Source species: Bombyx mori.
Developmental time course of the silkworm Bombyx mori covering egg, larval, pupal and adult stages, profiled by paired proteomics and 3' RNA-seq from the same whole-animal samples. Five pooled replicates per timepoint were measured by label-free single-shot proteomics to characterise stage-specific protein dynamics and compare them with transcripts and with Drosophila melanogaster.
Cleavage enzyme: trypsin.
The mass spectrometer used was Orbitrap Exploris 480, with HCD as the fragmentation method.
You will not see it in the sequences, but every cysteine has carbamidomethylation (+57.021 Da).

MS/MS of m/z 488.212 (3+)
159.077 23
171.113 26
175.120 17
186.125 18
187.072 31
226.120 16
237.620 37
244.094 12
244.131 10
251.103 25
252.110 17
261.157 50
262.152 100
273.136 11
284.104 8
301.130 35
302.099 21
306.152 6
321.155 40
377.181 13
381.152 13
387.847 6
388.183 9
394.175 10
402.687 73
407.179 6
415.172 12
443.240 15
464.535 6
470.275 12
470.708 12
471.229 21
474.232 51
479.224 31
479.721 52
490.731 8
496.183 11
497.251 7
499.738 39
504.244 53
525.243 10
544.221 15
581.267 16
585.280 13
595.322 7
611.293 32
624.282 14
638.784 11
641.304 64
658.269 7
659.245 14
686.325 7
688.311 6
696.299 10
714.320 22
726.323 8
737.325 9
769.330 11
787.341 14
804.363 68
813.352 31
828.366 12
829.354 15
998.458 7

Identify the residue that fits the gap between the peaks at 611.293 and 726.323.
Between the peaks lies a gap of 115.030, matching aspartate (D), for which the residue mass is 115.027.

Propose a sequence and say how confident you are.
ADDYGKSDHPDSR, 0.99

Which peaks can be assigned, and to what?
159.077 → a2
175.120 → y1
187.072 → b2
237.620 → y4^2+
262.152 → y2
302.099 → b3
306.152 → y5^2+
377.181 → y3
387.847 → y10^3+
388.183 → GKSD internal
407.179 → y7^2+
464.535 → y12^3+
471.229 → y8^2+
474.232 → y4
490.731 → y9-H2O^2+
499.738 → y9^2+
581.267 → y10^2+
611.293 → y5
638.784 → y11^2+
696.299 → y12^2+
726.323 → y6
737.325 → b7
813.352 → y7
998.458 → y9
Further peaks fit a co-eluting peptide: GIYHNENK, 2+, precursor 487.74. Ions: b2 171.113, y2 261.157, y4 504.244, b5 585.280, y5 641.304, b6 714.320, y6 804.363, b7 828.366